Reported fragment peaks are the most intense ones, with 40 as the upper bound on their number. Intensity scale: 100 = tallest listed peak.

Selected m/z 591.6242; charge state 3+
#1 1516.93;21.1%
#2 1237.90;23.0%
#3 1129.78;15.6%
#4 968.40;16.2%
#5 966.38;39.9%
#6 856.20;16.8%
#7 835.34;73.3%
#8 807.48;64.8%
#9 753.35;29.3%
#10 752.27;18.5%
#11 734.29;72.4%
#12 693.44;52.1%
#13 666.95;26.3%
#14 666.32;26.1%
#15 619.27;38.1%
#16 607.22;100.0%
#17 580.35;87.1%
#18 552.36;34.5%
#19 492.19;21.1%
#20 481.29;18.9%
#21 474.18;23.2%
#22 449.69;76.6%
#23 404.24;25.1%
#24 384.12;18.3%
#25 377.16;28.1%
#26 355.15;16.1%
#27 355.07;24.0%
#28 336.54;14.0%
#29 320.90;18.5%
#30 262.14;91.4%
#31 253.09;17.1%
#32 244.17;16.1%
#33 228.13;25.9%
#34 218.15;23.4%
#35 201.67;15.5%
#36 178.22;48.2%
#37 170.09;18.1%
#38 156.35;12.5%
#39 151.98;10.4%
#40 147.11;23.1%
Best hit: ARPVGVLNMTDDGGGDAK
Confidence in the match: confident
Alternative assignments: none found
Precursor error: -0.9 ppm; Cleavages seen: 9 of 17; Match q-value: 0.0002; Order not shown by the fragments: A1-G5, D12-D16
Marked peaks:
| m/z | ion |
|---|---|
| 147.11 | y(1)+ |
| 218.15 | y(2)+ |
| 404.24 | b(8)++ |
| 481.29 | b(5)+ |
| 552.36 | a(6)+ |
| 580.35 | b(6)+ |
| 619.27 | y(7)+ |
| 693.44 | b(7)+ |
| 734.29 | y(8)+ |
| 807.48 | b(8)+ |
| 835.34 | y(9)+ |
| 966.38 | y(10)+ |

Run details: The peptides come from proteins digested with trypsin. Fragmentation by HCD; spectra measured on Orbitrap Fusion Lumos.